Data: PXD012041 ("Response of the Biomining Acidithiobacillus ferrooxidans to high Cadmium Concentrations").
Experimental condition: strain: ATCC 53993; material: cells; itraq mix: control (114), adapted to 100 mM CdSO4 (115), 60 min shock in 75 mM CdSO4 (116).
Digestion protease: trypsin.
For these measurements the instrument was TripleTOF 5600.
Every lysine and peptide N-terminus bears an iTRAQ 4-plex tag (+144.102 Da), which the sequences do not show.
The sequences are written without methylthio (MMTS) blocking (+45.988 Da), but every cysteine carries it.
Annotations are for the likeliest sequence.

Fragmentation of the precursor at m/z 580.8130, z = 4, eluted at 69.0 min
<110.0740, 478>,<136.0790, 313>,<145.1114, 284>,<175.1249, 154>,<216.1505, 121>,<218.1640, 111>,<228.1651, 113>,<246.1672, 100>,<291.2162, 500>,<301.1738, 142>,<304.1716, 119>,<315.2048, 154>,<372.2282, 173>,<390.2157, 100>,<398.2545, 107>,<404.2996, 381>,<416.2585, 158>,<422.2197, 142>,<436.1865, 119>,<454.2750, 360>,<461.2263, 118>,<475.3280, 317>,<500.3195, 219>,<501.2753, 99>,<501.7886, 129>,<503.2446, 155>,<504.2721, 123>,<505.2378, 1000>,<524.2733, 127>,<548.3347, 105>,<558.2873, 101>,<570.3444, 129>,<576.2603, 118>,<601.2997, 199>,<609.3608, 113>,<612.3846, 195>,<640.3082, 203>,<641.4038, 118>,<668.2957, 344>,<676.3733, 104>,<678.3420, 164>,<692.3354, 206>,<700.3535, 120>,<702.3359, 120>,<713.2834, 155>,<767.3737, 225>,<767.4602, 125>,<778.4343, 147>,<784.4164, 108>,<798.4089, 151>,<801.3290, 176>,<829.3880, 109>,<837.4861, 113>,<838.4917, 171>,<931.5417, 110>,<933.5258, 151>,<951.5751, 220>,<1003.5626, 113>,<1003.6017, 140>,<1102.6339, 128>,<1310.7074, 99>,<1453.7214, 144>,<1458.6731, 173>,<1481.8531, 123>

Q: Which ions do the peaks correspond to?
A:
y1 +K 291.2162
y2 +L 404.2996
y3 +A 475.3280
y4 +H 612.3846
b3 +TGS 390.2157
b4 +D 505.2378
b5 +Y 668.2957
b6 +V 767.3737
b12 1458.6731
a1 218.1640
a5 640.3082
Imm-H 110.0740

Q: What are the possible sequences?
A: TGSDYVVTGYRDHIHALK (confidence 0.99)